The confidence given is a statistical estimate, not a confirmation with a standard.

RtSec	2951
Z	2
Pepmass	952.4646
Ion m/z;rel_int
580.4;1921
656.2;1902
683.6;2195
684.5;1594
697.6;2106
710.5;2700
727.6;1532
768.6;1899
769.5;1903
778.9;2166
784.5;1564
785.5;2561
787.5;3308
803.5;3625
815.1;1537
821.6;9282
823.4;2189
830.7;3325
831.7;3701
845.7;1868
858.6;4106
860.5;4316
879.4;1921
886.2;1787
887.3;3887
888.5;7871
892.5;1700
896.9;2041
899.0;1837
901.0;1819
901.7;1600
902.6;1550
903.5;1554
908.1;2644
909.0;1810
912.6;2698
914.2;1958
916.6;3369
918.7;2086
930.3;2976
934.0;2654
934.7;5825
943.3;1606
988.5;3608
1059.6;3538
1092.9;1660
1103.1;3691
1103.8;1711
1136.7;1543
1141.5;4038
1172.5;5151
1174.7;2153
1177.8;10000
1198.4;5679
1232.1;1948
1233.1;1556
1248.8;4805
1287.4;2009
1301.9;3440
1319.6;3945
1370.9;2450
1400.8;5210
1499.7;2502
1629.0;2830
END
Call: MGAMIVELAKYYEEKE
Match probability: 0.99
Modified residues: none
Elemental formula: C85H134N18O27S2
Precursor error: +2.1 ppm
Explained intensity: 27%
Bonds covered: 13 of 15
Protein: Uncharacterized protein YjjA (yjjA, O34394)
Location: 255-270
Taxon: Bacillus subtilis
Measured neutral mass: 1902.915 Da
Labelled peaks: 697.6 y(5) | 823.4 y(13)^2 | 845.7 b(8) | 858.6 y(14)^2 | 860.5 y(6) | 887.3 y(15)^2 | 916.6 b(9) | 988.5 y(7) | 1059.6 y(8) | 1172.5 y(9) | 1301.9 y(10) | 1370.9 b(12) | 1400.8 y(11) | 1499.7 b(13) | 1629.0 b(14)

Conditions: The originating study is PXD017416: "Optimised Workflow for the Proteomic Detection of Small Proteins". organism=Bacillus subtilis subsp. subtilis str. 168. The sample was digested using trypsin. Fragmentation was done with CID. Fragments were measured at unit resolution, so match them within 0.5 m/z.